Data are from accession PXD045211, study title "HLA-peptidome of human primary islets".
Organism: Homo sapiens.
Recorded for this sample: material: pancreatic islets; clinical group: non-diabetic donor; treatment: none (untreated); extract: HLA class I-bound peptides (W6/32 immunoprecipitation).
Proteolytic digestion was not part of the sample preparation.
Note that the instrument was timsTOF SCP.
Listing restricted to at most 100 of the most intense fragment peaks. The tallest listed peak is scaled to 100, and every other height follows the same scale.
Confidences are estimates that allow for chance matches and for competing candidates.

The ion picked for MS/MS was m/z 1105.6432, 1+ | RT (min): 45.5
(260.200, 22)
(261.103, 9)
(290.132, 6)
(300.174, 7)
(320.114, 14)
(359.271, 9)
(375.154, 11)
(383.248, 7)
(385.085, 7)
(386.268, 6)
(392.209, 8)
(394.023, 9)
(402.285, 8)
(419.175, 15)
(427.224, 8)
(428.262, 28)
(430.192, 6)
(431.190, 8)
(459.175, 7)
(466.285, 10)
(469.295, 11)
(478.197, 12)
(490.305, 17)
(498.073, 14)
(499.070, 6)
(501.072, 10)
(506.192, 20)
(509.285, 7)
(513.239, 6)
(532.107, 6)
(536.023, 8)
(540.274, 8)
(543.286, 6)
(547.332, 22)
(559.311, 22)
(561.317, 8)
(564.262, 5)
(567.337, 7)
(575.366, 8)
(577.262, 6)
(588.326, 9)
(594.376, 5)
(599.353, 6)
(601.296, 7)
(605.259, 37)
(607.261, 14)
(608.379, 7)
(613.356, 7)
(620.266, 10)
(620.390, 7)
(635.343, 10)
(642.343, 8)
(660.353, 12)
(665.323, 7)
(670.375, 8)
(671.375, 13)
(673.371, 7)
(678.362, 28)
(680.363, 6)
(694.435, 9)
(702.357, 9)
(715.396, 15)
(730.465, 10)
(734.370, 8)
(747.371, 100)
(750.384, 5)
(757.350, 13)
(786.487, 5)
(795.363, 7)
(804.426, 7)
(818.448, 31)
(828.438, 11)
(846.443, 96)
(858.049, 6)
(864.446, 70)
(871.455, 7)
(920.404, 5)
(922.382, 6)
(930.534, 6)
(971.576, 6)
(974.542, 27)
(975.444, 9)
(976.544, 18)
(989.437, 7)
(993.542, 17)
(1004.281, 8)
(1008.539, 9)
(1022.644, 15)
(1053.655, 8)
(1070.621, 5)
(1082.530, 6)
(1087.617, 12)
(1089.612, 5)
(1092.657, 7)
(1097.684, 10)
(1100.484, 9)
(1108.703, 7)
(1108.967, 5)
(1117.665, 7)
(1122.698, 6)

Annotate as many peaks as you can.
260.200 [y2] | 320.114 [int(MGM)] | 359.271 [y3] | 375.154 [int(WMG)] | 419.175 [int(MGMV)] | 428.262 [b3] | 490.305 [y4] | 506.192 [int(WMGM)] | 547.332 [y5] | 559.311 [b4] | 678.362 [y6] | 747.371 [b6] | 818.448 [a7] | 828.438 [b7-18] | 846.443 [b7] | 864.446 [y7] | 974.542 [b8] | 1087.617 [parent-18]

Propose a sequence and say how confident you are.
KIWMGMVKI
Match probability: 0.99
Runners-up: none

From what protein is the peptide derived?
Carnitine O-palmitoyltransferase 1, liver isoform (CPT1A, P50416), residues 148 to 156.

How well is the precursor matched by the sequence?
Calc. m/z 1105.6261, error +15.5 ppm.

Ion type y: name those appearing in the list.
y2, y3, y4, y5, y6 and y7.